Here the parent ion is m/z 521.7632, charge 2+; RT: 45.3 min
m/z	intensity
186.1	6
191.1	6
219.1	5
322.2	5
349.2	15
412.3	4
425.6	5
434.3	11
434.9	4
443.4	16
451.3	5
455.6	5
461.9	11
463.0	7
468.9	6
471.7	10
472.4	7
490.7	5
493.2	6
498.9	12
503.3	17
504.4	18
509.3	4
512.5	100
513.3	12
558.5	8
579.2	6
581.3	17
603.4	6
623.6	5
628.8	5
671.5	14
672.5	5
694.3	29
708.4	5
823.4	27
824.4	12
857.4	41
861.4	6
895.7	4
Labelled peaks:
186.1	b2
349.2	b3
434.3	y4
512.5	p-H2O^2
581.3	y5
694.3	y6
857.4	y7
Peptide: NAYIFTGEK (prob. 0.98)
Molecular formula: C48H71N11O15 | Calculated monoisotopic mass: 1041.5131 Da | Bond coverage: 4 of 8 | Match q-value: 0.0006 | From protein: DNA polymerase III subunit delta (holA, A0A0H3K8T3) | Protein positions: 70-78 | Neutral mass: 1041.512 Da | Order not fixed by the main ion series: N1-A2, T6-K9

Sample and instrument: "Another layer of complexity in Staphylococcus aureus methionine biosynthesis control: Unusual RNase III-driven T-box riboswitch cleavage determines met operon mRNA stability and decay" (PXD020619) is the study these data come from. The sample under study is from Staphylococcus aureus subsp. aureus str. Newman. The sample: strain: Newman; material: cells; medium: chemically defined medium without methionine; treatment: methionine addition after methionine deprivation; dose: 10 mM methionine; time: 240 min after methionine addition; method: Orbitrap Elite, label-free. Cleavage enzyme: trypsin. MS2 fragmentation method: CID. MS2 resolution: low (0.5 m/z tolerance).